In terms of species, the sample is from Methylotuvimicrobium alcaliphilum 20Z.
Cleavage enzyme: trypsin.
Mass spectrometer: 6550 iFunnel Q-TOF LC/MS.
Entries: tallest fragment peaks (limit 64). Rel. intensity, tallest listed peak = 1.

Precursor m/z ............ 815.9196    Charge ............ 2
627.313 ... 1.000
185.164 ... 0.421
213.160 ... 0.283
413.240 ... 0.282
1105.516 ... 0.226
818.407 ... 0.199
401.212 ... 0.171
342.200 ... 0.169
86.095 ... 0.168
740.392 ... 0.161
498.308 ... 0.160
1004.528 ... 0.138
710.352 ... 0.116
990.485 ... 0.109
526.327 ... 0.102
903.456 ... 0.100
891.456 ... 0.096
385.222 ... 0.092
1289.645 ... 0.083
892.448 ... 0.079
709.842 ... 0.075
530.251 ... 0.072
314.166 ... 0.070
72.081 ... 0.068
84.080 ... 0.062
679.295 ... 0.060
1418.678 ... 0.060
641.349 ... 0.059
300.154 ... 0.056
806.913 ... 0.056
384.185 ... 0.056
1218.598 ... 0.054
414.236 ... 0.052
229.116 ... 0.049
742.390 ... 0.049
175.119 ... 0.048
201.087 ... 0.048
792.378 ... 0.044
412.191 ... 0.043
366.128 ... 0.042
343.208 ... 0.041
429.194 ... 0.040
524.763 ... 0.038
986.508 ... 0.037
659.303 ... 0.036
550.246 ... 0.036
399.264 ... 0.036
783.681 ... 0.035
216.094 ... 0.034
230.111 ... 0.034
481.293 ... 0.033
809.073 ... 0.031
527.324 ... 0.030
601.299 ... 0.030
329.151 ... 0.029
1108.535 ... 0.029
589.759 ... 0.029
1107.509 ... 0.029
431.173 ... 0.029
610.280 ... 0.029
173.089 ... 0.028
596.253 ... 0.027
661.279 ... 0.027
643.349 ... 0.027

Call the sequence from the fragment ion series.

A neutral mass of 1629.825 Da follows from the precursor at m/z 815.9196 with charge 2+.

y series, C-terminal end first, starting from the mass of water plus a proton (19.018):
y1 175.119: +156.101 = R
y3 401.212: +226.093 = possibly E + P (order not shown)
y4 530.251: +129.039 = E
y5 627.313: +97.062 = P
y6 740.392: +113.079 = L/I
y7 903.456: +163.064 = Y
y8 990.485: +87.029 = S
y9 1105.516: +115.031 = D
y10 1218.598: +113.082 = L/I
y11 1289.645: +71.047 = A
y12 1418.678: +129.033 = E
The gap from the last y ion to the whole peptide (MH+) is 212.15, which corresponds to possibly L/I + V (order not shown)

b ions in order from the N-terminus, measured from a proton (1.007):
b2 213.160: +212.153 = possibly L/I + V (order not shown)
b3 342.200: +129.040 = E
b4 413.240: +71.040 = A
b5 526.327: +113.087 = L/I
b6 641.349: +115.022 = D
b(n) 1004.528: +363.179 = an unresolved gap

So far the sequence reads [212.153 Da]EALDSYLPE[226.093 Da]R, with masses in place of the unread parts. Each L may be isoleucine.

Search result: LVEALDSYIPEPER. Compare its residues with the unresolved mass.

Gap 212.153 -> LV (212.152)
Gap 226.093 -> PE (226.095)
Its calculated mass is 1629.825 Da, and the precursor gives 1629.825.

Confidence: 0.99
Peaks accounted for: 72.081 is Imm-V | 86.095 is Imm-L/I | 175.119 is y1 | 185.164 is a2 | 201.087 is EA internal | 213.160 is b2 | 229.116 is VE internal | 300.154 is VEA internal | 342.200 is b3 | 366.128 is DSY internal | 384.185 is y3-NH3 | 401.212 is y3 | 413.240 is b4 | 526.327 is b5 | 530.251 is y4 | 610.280 is y5-NH3 | 627.313 is y5 | 641.349 is b6 | 709.842 is y12^2+ | 740.392 is y6 | 806.913 is prec-H2O^2+ | 903.456 is y7 | 986.508 is b9-H2O | 990.485 is y8 | 1004.528 is b9 | 1105.516 is y9 | 1218.598 is y10 | 1289.645 is y11 | 1418.678 is y12